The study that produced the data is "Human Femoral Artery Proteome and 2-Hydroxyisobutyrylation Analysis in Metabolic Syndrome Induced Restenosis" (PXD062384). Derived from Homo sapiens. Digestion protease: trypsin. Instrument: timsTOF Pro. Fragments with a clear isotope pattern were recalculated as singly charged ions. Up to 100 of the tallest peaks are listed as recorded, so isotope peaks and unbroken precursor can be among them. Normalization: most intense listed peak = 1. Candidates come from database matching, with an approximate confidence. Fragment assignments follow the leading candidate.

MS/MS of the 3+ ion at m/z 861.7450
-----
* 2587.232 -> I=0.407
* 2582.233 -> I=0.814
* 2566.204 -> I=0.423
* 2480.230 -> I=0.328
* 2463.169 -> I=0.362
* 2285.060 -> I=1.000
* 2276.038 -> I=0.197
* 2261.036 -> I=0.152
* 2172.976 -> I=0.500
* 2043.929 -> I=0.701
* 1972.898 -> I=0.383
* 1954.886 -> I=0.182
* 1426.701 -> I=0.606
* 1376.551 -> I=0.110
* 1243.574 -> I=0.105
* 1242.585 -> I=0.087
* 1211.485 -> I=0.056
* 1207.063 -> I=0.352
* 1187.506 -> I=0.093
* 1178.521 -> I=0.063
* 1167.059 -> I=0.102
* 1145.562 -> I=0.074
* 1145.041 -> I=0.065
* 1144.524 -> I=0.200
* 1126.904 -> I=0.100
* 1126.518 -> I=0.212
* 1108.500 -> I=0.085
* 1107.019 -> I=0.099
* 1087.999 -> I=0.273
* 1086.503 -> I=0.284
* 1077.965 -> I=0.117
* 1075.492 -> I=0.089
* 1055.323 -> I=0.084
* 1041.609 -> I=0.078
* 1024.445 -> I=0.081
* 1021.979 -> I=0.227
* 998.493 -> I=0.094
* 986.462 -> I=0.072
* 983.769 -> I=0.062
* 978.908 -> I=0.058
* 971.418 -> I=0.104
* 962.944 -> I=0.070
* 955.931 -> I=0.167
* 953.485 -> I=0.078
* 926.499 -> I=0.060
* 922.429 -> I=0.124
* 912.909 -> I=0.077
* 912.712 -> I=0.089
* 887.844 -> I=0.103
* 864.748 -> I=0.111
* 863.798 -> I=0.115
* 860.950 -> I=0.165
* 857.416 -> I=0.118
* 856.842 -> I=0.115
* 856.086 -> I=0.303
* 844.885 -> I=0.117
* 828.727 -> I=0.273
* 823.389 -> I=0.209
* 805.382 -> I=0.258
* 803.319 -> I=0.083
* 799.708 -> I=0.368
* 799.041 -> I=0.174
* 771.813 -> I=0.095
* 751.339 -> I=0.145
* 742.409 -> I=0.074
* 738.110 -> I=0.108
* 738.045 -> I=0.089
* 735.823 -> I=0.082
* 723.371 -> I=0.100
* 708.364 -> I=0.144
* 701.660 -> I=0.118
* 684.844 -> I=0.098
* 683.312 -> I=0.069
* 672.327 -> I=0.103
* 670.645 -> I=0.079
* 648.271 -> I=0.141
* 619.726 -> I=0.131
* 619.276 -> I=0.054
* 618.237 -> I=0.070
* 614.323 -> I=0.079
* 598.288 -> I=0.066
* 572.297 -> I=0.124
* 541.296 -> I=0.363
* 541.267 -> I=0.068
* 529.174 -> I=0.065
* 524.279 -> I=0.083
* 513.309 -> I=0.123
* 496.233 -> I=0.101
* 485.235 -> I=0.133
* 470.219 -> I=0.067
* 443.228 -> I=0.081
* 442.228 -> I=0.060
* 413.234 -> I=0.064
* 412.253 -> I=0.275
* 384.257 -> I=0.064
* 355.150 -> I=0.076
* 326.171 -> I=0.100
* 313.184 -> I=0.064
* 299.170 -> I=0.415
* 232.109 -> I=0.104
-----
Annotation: 485.235 -> y4, 413.234 -> y7^2+, 926.499 -> y8, 1426.701 -> y12, 922.429 -> y15^2+, 986.462 -> y16^2+, 1021.979 -> y17^2+, 1086.503 -> y18^2+, 2285.060 -> y19, 1207.063 -> y20^2+, 1242.585 -> y21^2+, 828.727 -> y21^3+, 299.170 -> b3, 412.253 -> b4, 541.296 -> b5, 708.364 -> y6-H2O, 1954.886 -> y16-NH3, 1077.965 -> y18-NH3^2+, 524.279 -> b5-NH3, 723.371 -> b7-NH3, 1167.059 -> b20-H2O^2+, 513.309 -> a5, 856.086 -> p-NH3^3+, 442.228 -> int(AQLE)
Peptide call: VAQLEAQC[+57.0215]QEPC[+57.0215]KDTVQIHDIT
Estimated probability: 99%
Calculated mass: 2582.2105 Da | Precursor error: +1.0 ppm | Backbone bonds with an ion: 11 of 21 | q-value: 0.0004 | Source protein: Fibrinogen gamma chain (FGG, P02679) | Taxon: Homo sapiens | Stretches of unproven order: C8-E10, P11-D14, V16-I18, H19-T22